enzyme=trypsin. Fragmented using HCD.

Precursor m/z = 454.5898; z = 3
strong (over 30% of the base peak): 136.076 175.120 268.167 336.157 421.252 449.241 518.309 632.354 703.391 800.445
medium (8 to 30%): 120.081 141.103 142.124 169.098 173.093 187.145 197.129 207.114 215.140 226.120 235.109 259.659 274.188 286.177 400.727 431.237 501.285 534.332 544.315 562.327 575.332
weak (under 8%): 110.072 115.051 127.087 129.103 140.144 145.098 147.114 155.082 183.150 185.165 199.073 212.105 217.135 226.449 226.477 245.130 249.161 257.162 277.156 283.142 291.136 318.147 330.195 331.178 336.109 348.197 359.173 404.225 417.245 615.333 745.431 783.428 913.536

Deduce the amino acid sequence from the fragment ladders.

The precursor at m/z 454.5898, charge 3+, has a neutral mass of 1360.748 Da.

y ions in order from the C-terminus, measured from water plus a proton (19.018):
y1 175.120: +156.102 = R
y2 274.188: +99.068 = V
y4 518.309: +244.121 = a gap that could be F + P, or L/I + M
y5 575.332: +57.023 = G
y6 632.354: +57.022 = G
y7 703.391: +71.037 = A
y8 800.445: +97.054 = P
y9 913.536: +113.091 = L/I
Subtracting the last y ion from MH+: 448.22 = an unread stretch

From a start of one proton (1.007), the b ions read from the N-terminal end:
b2 215.140: +214.133 = a gap that could be L/I + T
b3 286.177: +71.037 = A
b4 449.241: +163.064 = Y
b5 562.327: +113.086 = L/I

These singly charged ions give only part of the sequence: <214.133>AYLPAGG<244.121>VR. Read L as L or I.

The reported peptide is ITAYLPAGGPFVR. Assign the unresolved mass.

214.133 = IT (calculated 214.132)
244.121 = PF (calculated 244.121)
The whole peptide comes to 1360.750 Da, against 1360.748 measured.

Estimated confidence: 99%
Annotation: 175.120 is y1, 274.188 is y2, 518.309 is y4, 259.659 is y4 2+, 575.332 is y5, 632.354 is y6, 703.391 is y7, 800.445 is y8, 400.727 is y8 2+, 913.536 is y9, 215.140 is b2, 286.177 is b3, 449.241 is b4, 562.327 is b5, 257.162 is y2-NH3, 501.285 is y4-NH3, 615.333 is y6-NH3, 197.129 is b2-H2O, 268.167 is b3-H2O, 544.315 is b5-H2O, 187.145 is a2, 534.332 is a5, 115.051 is internal-GG, 127.087 is internal-GP-CO, 141.103 is internal-PA-CO, 145.098 is internal-TA-CO, 155.082 is internal-GP, 169.098 is internal-PA, 173.093 is internal-TA, 207.114 is internal-AY-CO, 212.105 is internal-GGP, 217.135 is internal-PF-CO, 226.120 is internal-PAG, 235.109 is internal-AY, 245.130 is internal-PF, 249.161 is internal-YL-CO, 277.156 is internal-YL, 283.142 is internal-PAGG, 318.147 is internal-TAY-H2O, 336.157 is internal-TAY, 359.173 is internal-GGPF, 120.081 is immonium F, 136.076 is immonium Y